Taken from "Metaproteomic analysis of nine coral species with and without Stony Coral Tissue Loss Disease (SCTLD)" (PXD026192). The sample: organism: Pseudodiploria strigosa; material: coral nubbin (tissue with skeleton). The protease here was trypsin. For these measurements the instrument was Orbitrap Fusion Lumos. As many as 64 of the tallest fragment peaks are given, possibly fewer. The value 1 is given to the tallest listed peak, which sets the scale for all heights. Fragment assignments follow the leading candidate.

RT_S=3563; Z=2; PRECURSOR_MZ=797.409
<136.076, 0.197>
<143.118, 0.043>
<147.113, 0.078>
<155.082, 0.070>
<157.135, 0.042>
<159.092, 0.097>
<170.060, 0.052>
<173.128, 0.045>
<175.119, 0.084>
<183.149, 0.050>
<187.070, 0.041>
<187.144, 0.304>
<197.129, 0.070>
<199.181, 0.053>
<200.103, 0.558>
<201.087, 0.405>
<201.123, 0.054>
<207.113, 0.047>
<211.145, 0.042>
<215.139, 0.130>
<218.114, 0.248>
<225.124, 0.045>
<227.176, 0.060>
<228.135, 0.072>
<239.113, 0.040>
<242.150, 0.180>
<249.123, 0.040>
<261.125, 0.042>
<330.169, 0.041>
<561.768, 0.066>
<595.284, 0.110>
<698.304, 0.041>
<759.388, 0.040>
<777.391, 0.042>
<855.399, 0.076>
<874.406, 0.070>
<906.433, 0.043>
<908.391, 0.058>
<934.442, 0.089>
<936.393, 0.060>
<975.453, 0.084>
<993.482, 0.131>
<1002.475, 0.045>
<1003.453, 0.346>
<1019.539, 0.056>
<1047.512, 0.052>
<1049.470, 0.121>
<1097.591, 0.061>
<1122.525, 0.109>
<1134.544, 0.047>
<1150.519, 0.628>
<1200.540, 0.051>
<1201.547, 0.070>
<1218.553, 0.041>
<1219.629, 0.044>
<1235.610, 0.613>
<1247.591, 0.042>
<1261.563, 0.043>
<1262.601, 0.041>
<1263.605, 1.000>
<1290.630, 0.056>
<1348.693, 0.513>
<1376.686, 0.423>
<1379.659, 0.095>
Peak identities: 1263.605 is b10 | 1150.519 is b9 | 1235.610 is a10 | 200.103 is y2-H2O | 1348.693 is a11 | 1376.686 is b11 | 201.087 is y2-NH3 | 1003.453 is b8 | 187.144 is a2 | 218.114 is y2 | 242.150 is internal IQ | 215.139 is b2 | 1122.525 is a9 | 159.092 is imm(W) | 1379.659 is y11 | 975.453 is a8 | 874.406 is b7 | 197.129 is b2-H2O | 227.176 is internal LI | 199.181 is internal LI-CO | 330.169 is b3 | 759.388 is b6
Plausible peptides:
1) TLDSWRDEFLIQA (very likely, 90%)
Modified residues: none
Intensity explained: 70%
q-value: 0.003
Neutral mass: 1592.803 Da
Termini: one end was not made by the enzyme